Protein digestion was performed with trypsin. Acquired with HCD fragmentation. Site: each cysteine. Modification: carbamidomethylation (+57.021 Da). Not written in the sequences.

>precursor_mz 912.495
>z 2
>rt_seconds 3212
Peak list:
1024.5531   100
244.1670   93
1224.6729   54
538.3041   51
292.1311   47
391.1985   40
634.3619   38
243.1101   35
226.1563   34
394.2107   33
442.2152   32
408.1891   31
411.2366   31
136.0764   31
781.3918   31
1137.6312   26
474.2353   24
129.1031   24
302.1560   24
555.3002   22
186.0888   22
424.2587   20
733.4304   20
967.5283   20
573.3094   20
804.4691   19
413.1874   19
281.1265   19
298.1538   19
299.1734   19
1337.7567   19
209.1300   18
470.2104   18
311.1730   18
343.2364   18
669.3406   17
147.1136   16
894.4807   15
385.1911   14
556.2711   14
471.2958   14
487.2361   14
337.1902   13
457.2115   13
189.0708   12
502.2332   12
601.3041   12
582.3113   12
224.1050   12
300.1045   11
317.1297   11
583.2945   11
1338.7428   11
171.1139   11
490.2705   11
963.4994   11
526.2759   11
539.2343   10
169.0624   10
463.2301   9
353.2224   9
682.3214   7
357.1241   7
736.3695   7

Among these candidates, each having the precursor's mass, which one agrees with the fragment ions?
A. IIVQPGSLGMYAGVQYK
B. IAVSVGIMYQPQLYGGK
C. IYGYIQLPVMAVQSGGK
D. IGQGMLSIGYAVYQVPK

Result: D, IGQGMLSIGYAVYQVPK. Matched b and y ions per candidate: 1 for A, 1 for B, 1 for C and 15 for D.

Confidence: 99%
Peaks accounted for: y(9) (1024.5531) | y(2) (244.1670) | y(11) (1224.6729) | int. GYA (292.1311) | int. VYQ (391.1985) | y(5) (634.3619) | int. GQG (243.1101) | y(2)-H2O (226.1563) | imm. Y (136.0764) | y(10) (1137.6312) | y(1)-H2O (129.1031) | int. GML (302.1560) | y(6) (733.4304) | y(8) (967.5283) | y(7) (804.4691) | b(3) (299.1734) | y(12) (1337.7567) | b(5)-NH3 (470.2104) | y(3) (343.2364) | b(7)-H2O (669.3406) | y(1) (147.1136) | y(4) (471.2958) | b(5) (487.2361) | b(6)-H2O (582.3113) | int. QGM (317.1297) | b(6)-NH3 (583.2945) | b(2) (171.1139) | int. VYQV (490.2705)